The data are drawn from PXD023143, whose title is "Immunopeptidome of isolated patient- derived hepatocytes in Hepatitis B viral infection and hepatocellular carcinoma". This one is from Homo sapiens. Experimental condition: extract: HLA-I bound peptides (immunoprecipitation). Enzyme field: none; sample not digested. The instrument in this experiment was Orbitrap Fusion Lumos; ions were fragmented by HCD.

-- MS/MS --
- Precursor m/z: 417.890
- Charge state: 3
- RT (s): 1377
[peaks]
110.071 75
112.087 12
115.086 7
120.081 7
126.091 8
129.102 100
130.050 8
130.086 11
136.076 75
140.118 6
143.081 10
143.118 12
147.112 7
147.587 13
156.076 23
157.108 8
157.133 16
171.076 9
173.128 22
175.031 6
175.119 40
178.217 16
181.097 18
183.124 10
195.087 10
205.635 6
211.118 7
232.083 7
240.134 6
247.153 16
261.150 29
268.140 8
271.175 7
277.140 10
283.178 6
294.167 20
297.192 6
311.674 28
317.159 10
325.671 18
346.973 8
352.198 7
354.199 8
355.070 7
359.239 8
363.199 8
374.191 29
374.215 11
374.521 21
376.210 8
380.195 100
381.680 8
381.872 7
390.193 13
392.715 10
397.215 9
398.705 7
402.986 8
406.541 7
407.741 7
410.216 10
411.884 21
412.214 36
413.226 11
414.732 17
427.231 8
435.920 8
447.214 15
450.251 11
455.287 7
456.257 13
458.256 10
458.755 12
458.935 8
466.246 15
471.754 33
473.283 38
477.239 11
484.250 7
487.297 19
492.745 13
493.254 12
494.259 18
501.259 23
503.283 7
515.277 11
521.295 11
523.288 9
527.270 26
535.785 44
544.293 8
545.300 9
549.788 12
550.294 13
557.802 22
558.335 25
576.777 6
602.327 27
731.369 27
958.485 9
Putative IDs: {"HRVQEENARL": "99%"}
Modifications: none
Elemental formula: C51H86N20O17
Theoretical neutral mass: 1250.6480 Da
Cleavages seen: 6 of 9
Organism: Homo sapiens
Observed mass: 1250.648 Da
Residues the ladder does not order: V3-Q4, A8-L10
Peak labels: {"110.07": "imm H", "473.28": "y(4)+", "412.21": "prec-NH3+++", "261.15": "b(4)++", "731.37": "y(6)+", "602.33": "y(5)+", "557.80": "y(9)++", "411.88": "prec-H2O+++", "294.17": "b(2)+", "325.67": "b(5)++", "447.21": "b(7)++", "147.59": "b(2)++", "456.26": "y(4)-NH3+", "390.19": "b(6)++", "112.09": "imm R-NH3", "521.30": "b(4)+", "317.16": "b(5)-NH3++", "277.14": "b(2)-NH3+", "958.49": "y(8)+", "359.24": "y(3)+", "381.68": "b(6)-NH3++", "376.21": "b(3)-NH3+", "503.28": "b(4)-H2O+", "271.18": "y(2)-NH3+"}